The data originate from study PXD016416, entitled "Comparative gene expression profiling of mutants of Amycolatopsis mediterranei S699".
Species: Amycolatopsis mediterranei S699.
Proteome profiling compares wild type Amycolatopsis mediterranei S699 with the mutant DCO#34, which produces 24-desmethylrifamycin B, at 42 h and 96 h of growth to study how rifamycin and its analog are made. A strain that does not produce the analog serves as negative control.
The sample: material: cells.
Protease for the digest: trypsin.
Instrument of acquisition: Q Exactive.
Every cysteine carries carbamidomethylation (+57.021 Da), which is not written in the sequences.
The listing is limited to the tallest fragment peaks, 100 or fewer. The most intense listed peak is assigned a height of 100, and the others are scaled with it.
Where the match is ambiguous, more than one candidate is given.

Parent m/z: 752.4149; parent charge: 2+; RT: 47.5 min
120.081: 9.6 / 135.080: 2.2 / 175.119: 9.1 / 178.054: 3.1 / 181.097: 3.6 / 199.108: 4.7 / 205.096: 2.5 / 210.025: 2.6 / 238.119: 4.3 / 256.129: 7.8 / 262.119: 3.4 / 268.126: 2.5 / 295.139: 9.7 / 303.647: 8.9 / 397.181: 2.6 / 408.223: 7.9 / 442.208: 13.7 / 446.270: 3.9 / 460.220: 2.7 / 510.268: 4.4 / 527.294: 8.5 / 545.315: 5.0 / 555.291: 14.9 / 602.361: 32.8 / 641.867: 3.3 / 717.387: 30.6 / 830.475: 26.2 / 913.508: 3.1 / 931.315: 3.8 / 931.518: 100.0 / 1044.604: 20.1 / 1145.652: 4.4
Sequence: FGGPTITLDGVTVAR
P(correct): 99%
Mods: none
Chemical formula: C67H110N18O21
Calculated monoisotopic mass: 1502.8093 Da
Bonds covered: 10 of 14
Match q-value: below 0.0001
Source protein: Chaperonin GroEL (groEL, A0A9R0U687)
Order taken from the database: F1-G2, G10-V11, T12-A14
Fragment annotation: 120.081 is imm(F), 175.119 is y1, 181.097 is int. PT-H2O, 199.108 is int. PT, 205.096 is b2, 238.119 is int. GPT-H2O, 256.129 is int. GPT, 262.119 is b3, 442.208 is b5-H2O, 446.270 is y4, 460.220 is b5, 555.291 is b6-H2O, 602.361 is y6, 717.387 is y7, 830.475 is y8, 913.508 is y9-H2O, 931.518 is y9, 1044.604 is y10, 1145.652 is y11